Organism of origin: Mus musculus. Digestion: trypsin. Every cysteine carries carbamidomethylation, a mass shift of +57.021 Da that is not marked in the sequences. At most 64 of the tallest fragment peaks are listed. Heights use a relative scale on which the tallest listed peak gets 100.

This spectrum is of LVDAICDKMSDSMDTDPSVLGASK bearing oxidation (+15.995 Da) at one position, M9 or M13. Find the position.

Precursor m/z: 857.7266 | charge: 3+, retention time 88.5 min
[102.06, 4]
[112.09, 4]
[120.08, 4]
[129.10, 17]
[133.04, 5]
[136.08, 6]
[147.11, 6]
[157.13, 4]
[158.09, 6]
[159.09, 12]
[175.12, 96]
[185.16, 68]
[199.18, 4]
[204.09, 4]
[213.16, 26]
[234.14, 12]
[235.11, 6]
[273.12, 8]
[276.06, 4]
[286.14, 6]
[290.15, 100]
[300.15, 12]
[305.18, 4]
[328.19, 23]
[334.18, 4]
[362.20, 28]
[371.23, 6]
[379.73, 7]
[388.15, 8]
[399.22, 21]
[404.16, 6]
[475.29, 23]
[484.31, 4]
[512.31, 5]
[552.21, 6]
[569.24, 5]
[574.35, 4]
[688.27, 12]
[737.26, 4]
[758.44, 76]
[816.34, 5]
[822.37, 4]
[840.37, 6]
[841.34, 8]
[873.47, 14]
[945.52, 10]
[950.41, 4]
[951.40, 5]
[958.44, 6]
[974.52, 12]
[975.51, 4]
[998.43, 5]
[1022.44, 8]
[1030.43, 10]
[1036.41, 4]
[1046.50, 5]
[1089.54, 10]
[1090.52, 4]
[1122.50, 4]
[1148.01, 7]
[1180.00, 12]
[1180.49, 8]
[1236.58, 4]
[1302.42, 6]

Ion(s) b9 at 1046.50 and y12 at 1236.58: match for M13, no match for M9. The peptide is LVDAICDKMSDSM[Oxidation]DTDPSVLGASK; the site is M13.

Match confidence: 95%
Peak annotations:
758.44 y8
185.16 a2
362.20 y4
213.16 b2
328.19 b3
475.29 y5
399.22 b4
129.10 y1-H2O
873.47 y9
974.52 y10
234.14 y2
1180.00 y22 2+
300.15 int(DAI)
1089.54 y11
1030.43 y19 2+
841.34 b15-NH3 2+
379.73 y8 2+
1148.01 y22-CH4SO 2+
371.23 a4
286.14 int(VDA)
404.16 int(CDK)
147.11 y1
998.43 y19-CH4SO 2+
133.04 imm. C(cam)
512.31 b5
1046.50 b9
950.41 y18 2+
1122.50 y21 2+
574.35 y6
1236.58 y12
484.31 a5
276.06 int(CD)
305.18 y3